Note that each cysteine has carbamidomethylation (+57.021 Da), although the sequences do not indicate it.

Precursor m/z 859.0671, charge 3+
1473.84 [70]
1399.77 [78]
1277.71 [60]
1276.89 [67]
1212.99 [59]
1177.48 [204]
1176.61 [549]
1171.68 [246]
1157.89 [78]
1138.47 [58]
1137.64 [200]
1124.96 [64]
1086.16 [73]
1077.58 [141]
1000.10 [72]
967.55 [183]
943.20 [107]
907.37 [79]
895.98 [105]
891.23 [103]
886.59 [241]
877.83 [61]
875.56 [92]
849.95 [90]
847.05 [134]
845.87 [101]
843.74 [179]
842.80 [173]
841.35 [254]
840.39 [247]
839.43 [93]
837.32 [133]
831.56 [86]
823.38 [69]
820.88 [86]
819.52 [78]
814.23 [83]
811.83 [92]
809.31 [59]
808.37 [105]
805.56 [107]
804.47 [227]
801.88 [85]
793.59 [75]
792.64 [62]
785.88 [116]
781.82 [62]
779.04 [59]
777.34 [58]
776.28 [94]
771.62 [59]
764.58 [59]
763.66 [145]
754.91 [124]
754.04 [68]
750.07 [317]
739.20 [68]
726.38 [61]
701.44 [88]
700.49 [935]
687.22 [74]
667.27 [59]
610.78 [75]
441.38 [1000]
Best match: SDVPEYLSGEVPGDYGFDPFGLSK
Match confidence: 0.90
Other contenders: none in contention
Modified residues: none; Calculated monoisotopic mass: 2574.1802 Da; Error: -0.3 ppm; Matched intensity: 41%; Bond coverage: 8 of 23; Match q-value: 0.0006; Species: Ceratopteris richardii; Precursor neutral mass: 2574.179 Da
Ions assigned:
y13²⁺: 700.49
b11: 1176.61
y14²⁺: 750.07
b22²⁺: 1171.68
y17²⁺: 886.59
b7: 804.47
b11 M+1: 1177.48
y21²⁺: 1137.64
y9: 967.55
y16²⁺: 842.80
b10: 1077.58
y18²⁺: 943.20
b7 M+1: 805.56
y13: 1399.77

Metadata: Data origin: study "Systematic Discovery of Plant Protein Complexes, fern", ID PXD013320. Organism(s): Ceratopteris richardii. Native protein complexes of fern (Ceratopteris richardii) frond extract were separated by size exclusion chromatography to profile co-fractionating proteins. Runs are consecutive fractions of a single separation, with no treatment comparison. Sample details: run type: fraction series; material: frond extract; extract: native extract, size exclusion chromatography. Proteins were cut into peptides with trypsin. Acquired on Orbitrap Fusion. The fragment scans are low resolution (about ±0.5 m/z).